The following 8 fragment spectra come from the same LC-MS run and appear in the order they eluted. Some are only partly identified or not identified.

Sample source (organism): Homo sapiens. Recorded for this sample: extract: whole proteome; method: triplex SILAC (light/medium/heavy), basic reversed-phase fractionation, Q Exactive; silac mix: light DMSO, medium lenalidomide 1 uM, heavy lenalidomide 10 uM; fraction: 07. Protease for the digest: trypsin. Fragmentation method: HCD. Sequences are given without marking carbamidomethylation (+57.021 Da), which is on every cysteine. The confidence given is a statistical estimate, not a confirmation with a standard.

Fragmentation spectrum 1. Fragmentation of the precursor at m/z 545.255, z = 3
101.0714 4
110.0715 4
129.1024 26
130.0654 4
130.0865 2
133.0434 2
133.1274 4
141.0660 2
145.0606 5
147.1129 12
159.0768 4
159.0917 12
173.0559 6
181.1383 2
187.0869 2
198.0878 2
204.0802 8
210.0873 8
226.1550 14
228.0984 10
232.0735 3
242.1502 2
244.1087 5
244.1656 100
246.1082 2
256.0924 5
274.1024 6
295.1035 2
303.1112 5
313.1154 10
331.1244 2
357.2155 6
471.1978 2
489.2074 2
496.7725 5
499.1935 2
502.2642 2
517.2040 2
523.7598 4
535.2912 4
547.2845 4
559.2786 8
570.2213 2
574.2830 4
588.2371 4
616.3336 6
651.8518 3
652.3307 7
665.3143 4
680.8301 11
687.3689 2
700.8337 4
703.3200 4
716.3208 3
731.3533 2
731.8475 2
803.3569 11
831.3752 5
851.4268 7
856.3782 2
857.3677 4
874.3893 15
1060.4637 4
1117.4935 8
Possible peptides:
1. DGTGWASKQEQSDPK | 99%
Mods: none
Cleavages seen: 10 of 14
From protein: Protein PRRC2A (PRRC2A, P48634)
Protein positions: 82-96
Taxon: Homo sapiens
Stretches of unproven order: D1-G2, S7-K8, Q11-D13
Interpreted peaks: Q immonium 101.0714; y1-H2O 129.1024; y1-NH3 130.0865; internal GT-H2O 141.0660; a2 145.0606; y1 147.1129; internal GT 159.0768; W immonium 159.0917; b2 173.0559; y2-H2O 226.1550; internal GW 244.1087; y2 244.1656; a3 246.1082; b3-H2O 256.0924; b3 274.1024; b4-H2O 313.1154; b4 331.1244; a5 489.2074; b5-H2O 499.1935; b5 517.2040; y9^2 523.7598; y10^2 559.2786; y5 574.2830; b6 588.2371; y12^2 680.8301; y6 703.3200; y13^2 731.3533; y7 831.3752; b10 1060.4637

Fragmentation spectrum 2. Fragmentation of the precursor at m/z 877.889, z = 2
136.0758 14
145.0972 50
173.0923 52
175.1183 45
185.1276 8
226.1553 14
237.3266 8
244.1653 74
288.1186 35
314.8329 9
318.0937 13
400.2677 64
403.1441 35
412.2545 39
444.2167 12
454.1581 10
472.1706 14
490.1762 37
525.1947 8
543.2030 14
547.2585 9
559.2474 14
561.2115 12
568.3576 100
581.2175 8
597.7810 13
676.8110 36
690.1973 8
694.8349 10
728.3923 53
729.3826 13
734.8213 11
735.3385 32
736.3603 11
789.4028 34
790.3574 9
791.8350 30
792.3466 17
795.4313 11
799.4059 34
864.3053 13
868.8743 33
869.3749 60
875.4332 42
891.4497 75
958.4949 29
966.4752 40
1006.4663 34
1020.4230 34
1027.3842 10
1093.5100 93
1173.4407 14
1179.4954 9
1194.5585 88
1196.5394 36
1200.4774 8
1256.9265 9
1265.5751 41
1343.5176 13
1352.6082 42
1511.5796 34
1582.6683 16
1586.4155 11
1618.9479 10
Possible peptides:
1. TADDSATSDYCPAPKR | 99%
Mods: only the fixed ones
Cleavages seen: 12 of 15
From protein: DNA (cytosine-5)-methyltransferase 3B (DNMT3B, Q9UBC3)
Protein positions: 383-398
Taxon: Homo sapiens
Stretches of unproven order: T1-A2, P12-A13, P14-K15
Interpreted peaks: Y immonium 136.0758; a2 145.0972; b2 173.0923; y1 175.1183; internal PK 226.1553; b3 288.1186; internal DDS 318.0937; y3 400.2677; b4 403.1441; b5-H2O 472.1706; b5 490.1762; b6-H2O 543.2030; y9^2 547.2585; b6 561.2115; y5 568.3576; y10^2 597.7810; y12^2 676.8110; y6 728.3923; y14^2 791.8350; b9 864.3053; p-H2O^2 868.8743; p-NH3^2 869.3749; y7 891.4497; y8 1006.4663; b10 1027.3842; y9 1093.5100; y10 1194.5585; y11 1265.5751; y12 1352.6082; y14 1582.6683

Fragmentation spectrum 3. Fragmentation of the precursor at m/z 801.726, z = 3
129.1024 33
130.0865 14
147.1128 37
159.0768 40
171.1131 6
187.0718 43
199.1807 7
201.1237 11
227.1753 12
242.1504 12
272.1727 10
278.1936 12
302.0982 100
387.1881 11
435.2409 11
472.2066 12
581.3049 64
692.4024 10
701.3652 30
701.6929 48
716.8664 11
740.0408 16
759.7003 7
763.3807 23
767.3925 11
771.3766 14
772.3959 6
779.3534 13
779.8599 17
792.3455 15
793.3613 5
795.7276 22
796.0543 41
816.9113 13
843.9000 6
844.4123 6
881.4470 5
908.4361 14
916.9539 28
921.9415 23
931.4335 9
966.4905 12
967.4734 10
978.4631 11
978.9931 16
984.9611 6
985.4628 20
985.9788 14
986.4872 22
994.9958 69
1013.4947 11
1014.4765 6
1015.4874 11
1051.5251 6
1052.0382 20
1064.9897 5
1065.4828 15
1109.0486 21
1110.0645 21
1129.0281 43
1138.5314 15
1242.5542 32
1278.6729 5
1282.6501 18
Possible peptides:
1. DADIGVAEAERDAGIREAECKK | 99%
Mods: only the fixed ones
Cleavages seen: 13 of 21
From protein: Flotillin-2 (FLOT2, Q14254)
Protein positions: 178-199
Taxon: Homo sapiens
Stretches of unproven order: A9-E10, R11-D12, A13-E19
Interpreted peaks: y1-H2O 129.1024; y1-NH3 130.0865; y1 147.1128; a2 159.0768; internal IG 171.1131; b2 187.0718; internal AGI 242.1504; b3 302.0982; y3 435.2409; b5 472.2066; y10^2 581.3049; y19^3 701.3652; y12^2 716.8664; y21^3 763.3807; y13-H2O^2 772.3959; p-H2O^3 795.7276; p-NH3^3 796.0543; y14^2 816.9113; y15^2 881.4470; y16-NH3^2 908.4361; y16^2 916.9539; y17^2 966.4905; b19^2 984.9611; y18-H2O^2 985.9788; y18-NH3^2 986.4872; y18^2 994.9958; y19^2 1051.5251; b20^2 1064.9897; y20^2 1109.0486; b21^2 1129.0281; b12 1242.5542

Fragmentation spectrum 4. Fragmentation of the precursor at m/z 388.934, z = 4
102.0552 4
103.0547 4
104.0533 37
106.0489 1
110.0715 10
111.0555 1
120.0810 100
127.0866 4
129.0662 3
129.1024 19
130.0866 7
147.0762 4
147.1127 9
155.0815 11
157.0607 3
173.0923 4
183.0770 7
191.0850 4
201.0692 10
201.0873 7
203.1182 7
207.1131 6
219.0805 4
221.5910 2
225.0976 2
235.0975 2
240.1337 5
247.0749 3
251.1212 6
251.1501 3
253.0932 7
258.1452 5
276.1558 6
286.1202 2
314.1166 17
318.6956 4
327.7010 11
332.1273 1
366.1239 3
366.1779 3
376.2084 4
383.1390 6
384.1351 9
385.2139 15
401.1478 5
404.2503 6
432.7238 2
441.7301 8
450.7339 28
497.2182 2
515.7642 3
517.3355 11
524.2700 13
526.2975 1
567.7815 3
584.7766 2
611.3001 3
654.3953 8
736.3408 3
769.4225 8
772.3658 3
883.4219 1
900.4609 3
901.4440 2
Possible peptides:
1. EAMSSFMDHLKEK | 99%
Mods: none
Cleavages seen: 11 of 12
Stretches of unproven order: E1-A2
Interpreted peaks: a1 102.0552; M immonium 104.0533; H immonium 110.0715; F immonium 120.0810; y1-H2O 129.1024; y1-NH3 130.0866; y1 147.1127; a2 173.0923; b2-H2O 183.0770; internal MS-CO 191.0850; internal MS-H2O 201.0692; b2 201.0873; internal MS 219.0805; internal DH-CO 225.0976; internal MD 247.0749; internal HL 251.1501; internal DH 253.0932; y2-H2O 258.1452; y2 276.1558; b3-H2O 314.1166; y5-H2O^2 318.6956; y5^2 327.7010; b3 332.1273; internal DHL 366.1779; y6-H2O^2 376.2084; internal MDH 384.1351; y6^2 385.2139; b4-H2O 401.1478; y3 404.2503; y7-H2O^2 441.7301; y7^2 450.7339; internal MDHL 497.2182; y4 517.3355; y8^2 524.2700; y9^2 567.7815; y10^2 611.3001; y5 654.3953; y6 769.4225; y7 900.4609

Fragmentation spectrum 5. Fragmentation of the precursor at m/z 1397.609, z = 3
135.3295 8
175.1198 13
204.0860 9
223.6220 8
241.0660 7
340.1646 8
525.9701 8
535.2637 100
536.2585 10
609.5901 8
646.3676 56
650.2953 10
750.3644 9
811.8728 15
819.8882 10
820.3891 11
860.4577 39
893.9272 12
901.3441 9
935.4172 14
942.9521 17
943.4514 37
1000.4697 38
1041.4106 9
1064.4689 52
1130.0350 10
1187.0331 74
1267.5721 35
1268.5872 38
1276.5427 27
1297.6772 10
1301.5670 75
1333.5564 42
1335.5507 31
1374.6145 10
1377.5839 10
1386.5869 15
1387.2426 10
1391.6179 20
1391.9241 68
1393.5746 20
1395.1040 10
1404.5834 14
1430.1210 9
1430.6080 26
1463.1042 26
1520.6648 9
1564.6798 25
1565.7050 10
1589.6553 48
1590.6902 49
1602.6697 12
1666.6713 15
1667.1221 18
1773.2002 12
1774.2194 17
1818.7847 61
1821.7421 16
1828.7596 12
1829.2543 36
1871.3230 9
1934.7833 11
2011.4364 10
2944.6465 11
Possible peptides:
1. FRKVDVDEYDENKFVDEEDGGDGQAGPDEGEVDSCLR | 90%
Mods: only the fixed ones
Cleavages seen: 16 of 36
From protein: Actin-related protein 2/3 complex subunit 5 (ARPC5, O15511)
Protein positions: 11-47
Taxon: Homo sapiens
Stretches of unproven order: F1-D5, V6-D7, E8-D10, E11-K13, F14-V15, E17-D19, G20-D22, G23-Q24, P27-D28, G30-V32, S34-L36
Interpreted peaks: y1 175.1198; y4 535.2637; b5 646.3676; y5 650.2953; b13^2 819.8882; b13^2 isotope 820.3891; b7 860.4577; y8 935.4172; b15^2 942.9521; b15^2 isotope 943.4514; b16^2 1000.4697; y9 1064.4689; b19^2 1187.0331; b10 1267.5721; y11 1276.5427; b22^2 1301.5670; y12 1333.5564; y13-H2O 1386.5869; p-H2O^3 1391.6179; p-NH3^3 1391.9241; y13 1404.5834; y15 1589.6553; y32^2 1773.2002; y18 1818.7847; y33-H2O^2 1821.7421; b33^2 1828.7596; b33^2 isotope 1829.2543

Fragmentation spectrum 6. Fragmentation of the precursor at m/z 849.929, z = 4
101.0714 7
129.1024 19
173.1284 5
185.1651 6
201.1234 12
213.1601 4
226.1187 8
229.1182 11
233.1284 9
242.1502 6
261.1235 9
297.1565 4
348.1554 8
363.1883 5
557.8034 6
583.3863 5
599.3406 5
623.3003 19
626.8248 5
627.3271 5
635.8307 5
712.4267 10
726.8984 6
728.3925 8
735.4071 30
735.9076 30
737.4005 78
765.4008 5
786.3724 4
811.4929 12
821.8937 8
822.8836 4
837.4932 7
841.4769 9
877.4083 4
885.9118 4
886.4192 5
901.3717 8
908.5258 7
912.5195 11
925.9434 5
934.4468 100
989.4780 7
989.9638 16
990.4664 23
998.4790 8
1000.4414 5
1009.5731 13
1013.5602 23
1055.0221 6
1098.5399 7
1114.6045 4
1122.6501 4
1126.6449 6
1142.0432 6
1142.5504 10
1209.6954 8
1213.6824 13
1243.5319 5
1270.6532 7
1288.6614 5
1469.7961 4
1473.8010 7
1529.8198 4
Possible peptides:
1. VLKIEEVSDTSSLQPQASLKQDVCQSYSEK | 99%
Mods: only the fixed ones
Cleavages seen: 17 of 29
From protein: RNA polymerase II-associated protein 3 (RPAP3, Q9H6T3)
Protein positions: 496-525
Taxon: Homo sapiens
Stretches of unproven order: V1-L2, K3-E5, S8-D9, S18-K20, Q21-D22, C24-Y27, S28-K30
Interpreted peaks: Q immonium 101.0714; y1-H2O 129.1024; internal SL-CO 173.1284; a2 185.1651; internal SL 201.1234; b2 213.1601; internal QP 226.1187; internal EV 229.1182; internal LQ 242.1502; internal PQA 297.1565; y3 363.1883; b10^2 557.8034; b5 583.3863; y16^3 623.3003; b12-H2O^2 635.8307; b6 712.4267; b14^2 765.4008; y13^2 786.3724; b7 811.4929; y14^2 821.8937; y15-NH3^2 877.4083; y15^2 885.9118; y15^2 isotope 886.4192; y7 901.3717; y16-NH3^2 925.9434; y16^2 934.4468; y17-H2O^2 989.4780; y17-NH3^2 989.9638; y17-NH3^2 isotope 990.4664; y17^2 998.4790; y8 1000.4414; b9 1013.5602; y18^2 1055.0221; y19^2 1098.5399; b10 1114.6045; y20^2 1142.0432; y20^2 isotope 1142.5504; y10 1243.5319; b12-H2O 1270.6532; b12 1288.6614; b14 1529.8198

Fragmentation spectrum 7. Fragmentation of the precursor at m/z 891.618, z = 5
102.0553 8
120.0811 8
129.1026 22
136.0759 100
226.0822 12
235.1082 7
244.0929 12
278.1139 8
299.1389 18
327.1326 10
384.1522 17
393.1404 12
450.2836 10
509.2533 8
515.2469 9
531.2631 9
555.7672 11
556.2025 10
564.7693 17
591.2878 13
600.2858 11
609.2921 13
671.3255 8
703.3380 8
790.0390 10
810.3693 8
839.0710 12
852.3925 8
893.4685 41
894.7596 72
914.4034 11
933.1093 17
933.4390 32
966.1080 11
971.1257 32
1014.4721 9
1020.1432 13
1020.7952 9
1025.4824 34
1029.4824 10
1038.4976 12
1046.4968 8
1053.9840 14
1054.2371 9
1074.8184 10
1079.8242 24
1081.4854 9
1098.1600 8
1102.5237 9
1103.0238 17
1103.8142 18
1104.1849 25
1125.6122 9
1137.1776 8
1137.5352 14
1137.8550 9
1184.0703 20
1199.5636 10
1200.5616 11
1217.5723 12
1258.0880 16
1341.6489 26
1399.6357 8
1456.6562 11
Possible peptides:
1. ENSALKECLTAYYNDPAFYEECKMEYLKEREEFRK | 90%
Mods: only the fixed ones
Cleavages seen: 12 of 34
From protein: COX assembly mitochondrial protein homolog (CMC1, Q7Z7K0)
Protein positions: 56-90
Taxon: Homo sapiens
Stretches of unproven order: E1-N2, S3-L5, K6-L9, T10-A11, P16-F18, E20-C22, K23-E32, F33-K35
Interpreted peaks: a1 102.0553; F immonium 120.0811; y1-H2O 129.1026; Y immonium 136.0759; b2-H2O 226.0822; internal AY 235.1082; b2 244.0929; internal YN 278.1139; internal YY-CO 299.1389; internal YY 327.1326; b4-H2O 384.1522; internal YND 393.1404; y3 450.2836; b5 515.2469; internal LKEC 531.2631; internal YYND 556.2025; b10-H2O^2 564.7693; b11-H2O^2 600.2858; b11^2 609.2921; y13^2 893.4685; y20^3 894.7596; b8-H2O 914.4034; y21^3 933.1093; y21^3 isotope 933.4390; y22^3 971.1257; y23^3 1025.4824; y15-NH3^2 1029.4824; y24^3 1079.8242; y16^2 1102.5237; y16^2 isotope 1103.0238; y26^3 1137.1776; y17^2 1184.0703; b11-H2O 1199.5636; b11-NH3 1200.5616; b11 1217.5723; y20^2 1341.6489

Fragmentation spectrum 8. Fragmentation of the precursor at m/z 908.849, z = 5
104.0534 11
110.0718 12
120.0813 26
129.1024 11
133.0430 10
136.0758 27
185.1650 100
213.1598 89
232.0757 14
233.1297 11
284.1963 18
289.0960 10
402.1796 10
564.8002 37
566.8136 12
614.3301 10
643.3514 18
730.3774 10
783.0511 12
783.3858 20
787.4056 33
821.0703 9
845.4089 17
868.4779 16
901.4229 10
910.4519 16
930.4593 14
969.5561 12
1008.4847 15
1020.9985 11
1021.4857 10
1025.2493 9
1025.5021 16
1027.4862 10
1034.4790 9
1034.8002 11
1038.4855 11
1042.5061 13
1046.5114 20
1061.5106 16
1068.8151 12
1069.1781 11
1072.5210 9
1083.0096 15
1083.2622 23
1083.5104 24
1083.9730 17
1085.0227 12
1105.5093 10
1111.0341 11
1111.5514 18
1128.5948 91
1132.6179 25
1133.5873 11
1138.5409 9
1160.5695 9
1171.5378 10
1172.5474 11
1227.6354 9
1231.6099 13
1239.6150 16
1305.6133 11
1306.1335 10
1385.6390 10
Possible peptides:
1. VLACGLNEFNKLGLNQCMSGIINHEAYHEVPYTTSFTLAK | 60%
Interpreted peaks: M immonium 104.0534; H immonium 110.0718; F immonium 120.0813; y1-H2O 129.1024; C(cam) immonium 133.0430; Y immonium 136.0758; a2 185.1650; b2 213.1598; internal AC 232.0757; b3 284.1963; internal QC 289.0960; internal LACG 402.1796; y10^2 564.8002; b6 614.3301; y8 868.4779; y10 1128.5948; b21^2 1160.5695; y22^2 1239.6150